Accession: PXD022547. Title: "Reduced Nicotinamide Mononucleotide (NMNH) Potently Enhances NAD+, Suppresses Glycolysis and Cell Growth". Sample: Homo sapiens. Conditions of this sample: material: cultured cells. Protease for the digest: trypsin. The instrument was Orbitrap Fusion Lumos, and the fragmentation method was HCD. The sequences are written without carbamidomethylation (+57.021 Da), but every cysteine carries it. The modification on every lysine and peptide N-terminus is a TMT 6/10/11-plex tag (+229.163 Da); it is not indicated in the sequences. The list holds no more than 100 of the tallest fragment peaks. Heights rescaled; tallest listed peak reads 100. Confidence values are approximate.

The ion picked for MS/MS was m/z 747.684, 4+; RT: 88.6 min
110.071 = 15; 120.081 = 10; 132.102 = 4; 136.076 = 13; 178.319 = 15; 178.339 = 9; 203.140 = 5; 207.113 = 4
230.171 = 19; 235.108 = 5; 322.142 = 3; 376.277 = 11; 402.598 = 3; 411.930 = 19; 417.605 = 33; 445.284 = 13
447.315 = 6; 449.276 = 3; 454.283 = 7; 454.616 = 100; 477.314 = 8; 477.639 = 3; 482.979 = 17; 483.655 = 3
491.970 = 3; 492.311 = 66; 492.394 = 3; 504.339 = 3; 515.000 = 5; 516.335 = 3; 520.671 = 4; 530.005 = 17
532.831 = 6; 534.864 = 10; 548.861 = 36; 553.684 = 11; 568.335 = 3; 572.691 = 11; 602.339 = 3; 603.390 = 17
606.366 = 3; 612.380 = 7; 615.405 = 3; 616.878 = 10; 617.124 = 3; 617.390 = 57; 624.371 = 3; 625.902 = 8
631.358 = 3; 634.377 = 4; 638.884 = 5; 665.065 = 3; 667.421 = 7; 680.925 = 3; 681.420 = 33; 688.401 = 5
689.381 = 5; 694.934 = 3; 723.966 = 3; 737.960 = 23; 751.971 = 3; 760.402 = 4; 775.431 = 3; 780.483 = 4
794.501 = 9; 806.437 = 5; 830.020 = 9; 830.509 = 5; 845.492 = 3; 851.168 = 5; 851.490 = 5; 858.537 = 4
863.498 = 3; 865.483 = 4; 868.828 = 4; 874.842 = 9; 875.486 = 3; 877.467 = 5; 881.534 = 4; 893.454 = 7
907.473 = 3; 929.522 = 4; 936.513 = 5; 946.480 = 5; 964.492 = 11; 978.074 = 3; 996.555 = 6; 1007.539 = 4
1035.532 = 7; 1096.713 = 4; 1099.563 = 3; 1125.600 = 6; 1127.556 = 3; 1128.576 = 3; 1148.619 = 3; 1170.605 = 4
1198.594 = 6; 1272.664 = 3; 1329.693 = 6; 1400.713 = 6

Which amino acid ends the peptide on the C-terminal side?
Leucine or isoleucine, written L/I.

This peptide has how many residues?
A total of 21 residues.

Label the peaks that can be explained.
m/z 110.071: immonium H
m/z 120.081: immonium F
m/z 132.102: y1
m/z 136.076: immonium Y
m/z 203.140: y2
m/z 207.113: internal AY-CO
m/z 230.171: whole tag
m/z 235.108: internal AY
m/z 322.142: internal SAY
m/z 411.930: b7+++
m/z 454.616: b8+++
m/z 492.311: b5++
m/z 516.335: internal KSA
m/z 530.005: b10+++
m/z 548.861: b6++
m/z 553.684: b11+++
m/z 572.691: b12+++
m/z 602.339: internal EDK
m/z 617.390: b7++
m/z 631.358: internal DKSA
m/z 681.420: b8++
m/z 737.960: b9++
m/z 794.501: b10++
m/z 830.020: b11++
m/z 851.168: b17+++
m/z 858.537: b12++
m/z 874.842: b18+++
m/z 881.534: y6
m/z 996.555: y7
m/z 1096.713: b6
m/z 1125.600: y8
m/z 1272.664: y9
m/z 1329.693: y10
m/z 1400.713: y11

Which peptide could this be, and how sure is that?
* LKPEGLHQLLAGFEDKSAYAL [firm]

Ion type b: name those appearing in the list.
b5, b6, b7, b8, b9, b10, b11, b12, b17 and b18.

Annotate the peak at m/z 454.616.
m/z 454.616, ion b8+++, the first 8 residues (LKPEGLHQ), charge 3+.

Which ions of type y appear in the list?
y1, y2, y6, y7, y8, y9, y10 and y11.

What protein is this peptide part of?
Inosine triphosphate pyrophosphatase (ITPA, Q9BY32), residues 95 to 115.